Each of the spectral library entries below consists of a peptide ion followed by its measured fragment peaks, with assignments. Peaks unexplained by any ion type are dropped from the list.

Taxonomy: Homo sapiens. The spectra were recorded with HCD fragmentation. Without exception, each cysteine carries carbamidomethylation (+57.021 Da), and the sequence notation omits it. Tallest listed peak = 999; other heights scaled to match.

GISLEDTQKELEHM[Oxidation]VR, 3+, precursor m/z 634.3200
(143.119 564) "a(2)"
(171.114 236) "b(2)"
(173.129 70) "int(IS-CO)"
(201.124 50) "int(IS)"
(240.134 50) "b(3)-H2O"
(258.147 126) "b(3)"
(353.219 55) "b(4)-H2O"
(400.709 21) "y(6)++"
(548.613 87) "y(13)+++"
(558.283 71) "y(4)"
(577.621 440) "y(14)+++"
(612.991 93) "parent-CH4SO+++"
(615.310 60) "b(6)"
(628.323 81) "parent-H2O+++"
(628.653 123) "parent-NH3+++"
(643.831 73) "y(10)++"
(687.328 73) "y(5)"
(701.349 164) "y(11)++"
(756.864 24) "y(12)-H2O++"
(757.361 25) "y(12)-NH3++"
(765.867 379) "y(12)++"
(800.409 21) "y(6)"
(822.411 186) "y(13)++"
(833.930 117) "y(14)-CH4SO++"
(856.918 47) "y(14)-H2O++"
(857.418 59) "y(14)-NH3++"
(865.928 999) "y(14)++"
Match confidence: 90%

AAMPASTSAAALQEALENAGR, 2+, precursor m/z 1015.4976
(169.097 338) "int(PA)"
(175.119 258) "y(1)"
(230.114 153) "int(SAA)"
(232.140 147) "y(2)"
(238.119 308) "int(PAS-H2O)"
(256.130 386) "int(PAS)"
(300.137 154) "int(AMP)"
(339.167 252) "int(LEN-H2O)"
(357.178 157) "int(LEN)"
(417.221 309) "y(4)"
(546.265 276) "y(5)"
(659.346 237) "y(6)"
(730.382 419) "y(7)"
(859.434 423) "y(8)"
(970.458 265) "y(9)-NH3"
(987.483 667) "y(9)"
(1100.575 741) "y(10)"
(1171.606 999) "y(11)"
(1242.650 972) "y(12)"
(1313.683 620) "y(13)"
(1400.723 797) "y(14)"
(1501.766 481) "y(15)"
(1588.795 481) "y(16)"
(1659.835 200) "y(17)"
(1756.881 429) "y(18)"
Match confidence: 90%